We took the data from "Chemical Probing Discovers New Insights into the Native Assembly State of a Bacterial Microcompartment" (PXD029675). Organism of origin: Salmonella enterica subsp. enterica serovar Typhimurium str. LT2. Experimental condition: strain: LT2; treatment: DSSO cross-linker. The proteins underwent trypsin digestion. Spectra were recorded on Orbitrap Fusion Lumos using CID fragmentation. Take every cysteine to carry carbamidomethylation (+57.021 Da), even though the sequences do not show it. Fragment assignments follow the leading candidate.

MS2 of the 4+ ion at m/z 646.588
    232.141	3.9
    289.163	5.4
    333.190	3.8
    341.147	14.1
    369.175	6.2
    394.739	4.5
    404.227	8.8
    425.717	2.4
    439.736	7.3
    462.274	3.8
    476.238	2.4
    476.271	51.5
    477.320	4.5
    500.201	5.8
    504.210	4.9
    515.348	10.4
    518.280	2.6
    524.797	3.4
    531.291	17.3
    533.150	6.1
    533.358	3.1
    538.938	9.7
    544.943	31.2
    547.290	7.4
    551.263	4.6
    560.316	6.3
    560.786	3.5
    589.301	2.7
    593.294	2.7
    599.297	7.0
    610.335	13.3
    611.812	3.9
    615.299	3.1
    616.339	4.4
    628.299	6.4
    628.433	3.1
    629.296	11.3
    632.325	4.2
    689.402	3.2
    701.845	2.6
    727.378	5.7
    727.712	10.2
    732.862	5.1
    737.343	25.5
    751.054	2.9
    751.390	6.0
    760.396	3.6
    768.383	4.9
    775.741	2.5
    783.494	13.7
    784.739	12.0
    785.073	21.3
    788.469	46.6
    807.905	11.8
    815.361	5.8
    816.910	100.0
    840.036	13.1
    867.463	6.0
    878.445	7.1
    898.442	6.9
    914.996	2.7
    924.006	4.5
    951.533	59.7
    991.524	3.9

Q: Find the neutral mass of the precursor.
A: The expression (m/z − 1.00728) × 4 evaluates to 2582.323 Da.

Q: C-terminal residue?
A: Arginine, written R.

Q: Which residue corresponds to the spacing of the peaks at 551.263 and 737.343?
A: The observed gap, 186.080, agrees with the residue mass of tryptophan (W), 186.079.

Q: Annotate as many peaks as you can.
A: y15^2+ (816.910) | b8 (951.533) | b8^2+ (476.271) | b7 (788.469) | y6 (737.343) | internal PAGD (341.147) | y15-H2O^2+ (807.905) | y4 (404.227) | y16^2+ (898.442) | b10^2+ (560.316) | y6^2+ (369.175) | b14-H2O^2+ (751.390) | b16^2+ (867.463) | y13^2+ (732.862) | y14^2+ (768.383) | y5 (551.263) | b7^2+ (394.739) | b4 (477.320) | b17^2+ (924.006) | y2 (232.141) | y3 (333.190) | b14^2+ (760.396) | b9^2+ (524.797) | b6 (689.402) | b17-H2O^2+ (914.996) | y8^2+ (476.238) | y7^2+ (425.717)

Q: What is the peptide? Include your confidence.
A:
#1 LHILPDVYPAGDEVLTIWM[Oxidation]ATGR, 99%

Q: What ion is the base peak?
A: Peak at m/z 816.910, assigned y15^2+: the last 15 residues (PAGDEVLTIWMATGR), charge 2+.

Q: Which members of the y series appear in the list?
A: y2, y3, y4, y5, y6, y7, y8, y13, y14, y15 and y16.